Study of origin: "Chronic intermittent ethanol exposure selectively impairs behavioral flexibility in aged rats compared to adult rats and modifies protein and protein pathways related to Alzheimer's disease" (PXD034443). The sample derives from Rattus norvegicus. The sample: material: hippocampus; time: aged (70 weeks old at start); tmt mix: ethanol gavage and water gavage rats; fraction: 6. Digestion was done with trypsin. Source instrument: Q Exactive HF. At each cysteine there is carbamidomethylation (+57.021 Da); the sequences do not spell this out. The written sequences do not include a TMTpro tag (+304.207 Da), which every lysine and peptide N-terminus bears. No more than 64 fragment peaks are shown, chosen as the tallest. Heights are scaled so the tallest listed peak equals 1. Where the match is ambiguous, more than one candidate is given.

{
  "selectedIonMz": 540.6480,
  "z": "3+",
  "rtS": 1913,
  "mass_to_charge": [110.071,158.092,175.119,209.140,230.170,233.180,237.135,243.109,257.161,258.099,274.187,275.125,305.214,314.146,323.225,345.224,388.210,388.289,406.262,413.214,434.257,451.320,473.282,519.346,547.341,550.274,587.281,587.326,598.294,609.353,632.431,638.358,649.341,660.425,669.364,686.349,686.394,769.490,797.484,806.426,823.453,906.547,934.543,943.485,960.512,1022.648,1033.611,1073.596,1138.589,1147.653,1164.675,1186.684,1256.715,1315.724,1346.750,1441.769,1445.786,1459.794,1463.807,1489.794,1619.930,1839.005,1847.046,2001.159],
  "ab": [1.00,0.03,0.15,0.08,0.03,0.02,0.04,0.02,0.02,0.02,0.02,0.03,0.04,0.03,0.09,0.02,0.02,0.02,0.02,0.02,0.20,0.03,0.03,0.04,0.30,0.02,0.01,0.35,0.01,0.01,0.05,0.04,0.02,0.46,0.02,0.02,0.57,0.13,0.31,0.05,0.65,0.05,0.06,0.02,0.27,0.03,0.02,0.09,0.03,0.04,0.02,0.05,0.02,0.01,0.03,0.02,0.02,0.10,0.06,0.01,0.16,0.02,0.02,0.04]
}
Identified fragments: 175.119 -> y1, 274.187 -> y2, 345.224 -> y3, 473.282 -> y4, 587.326 -> y5, 686.394 -> y6, 823.453 -> y7, 960.512 -> y8, 1073.596 -> y9, 1186.684 -> y10, 434.257 -> b1, 547.341 -> b2, 660.425 -> b3, 797.484 -> b4, 934.543 -> b5, 1033.611 -> b6, 1147.653 -> b7, 638.358 -> b8^2+, 1346.750 -> b9, 158.092 -> y1-17, 257.161 -> y2-17, 669.364 -> y6-17, 806.426 -> y7-17, 943.485 -> y8-17, 406.262 -> a1, 519.346 -> a2, 632.431 -> a3, 769.490 -> a4, 906.547 -> a5, 1619.930 -> prec, 209.140 -> internal HV-28, 237.135 -> internal HV, 243.109 -> internal NQ, 275.125 -> internal HH, 314.146 -> internal NQA, 388.210 -> internal LHH, 413.214 -> internal VNQA, 110.071 -> imm H, 305.214 -> whole tag
Peptide: EILHHVNQAVR
Probability: 99%
Theoretical neutral mass: 1618.9228 Da
Bonds covered: 10 of 10
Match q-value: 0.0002
Protein match: Rho guanine nucleotide exchange factor 1 (Arhgef1, Q9Z1I6)
Neutral mass: 1618.922 Da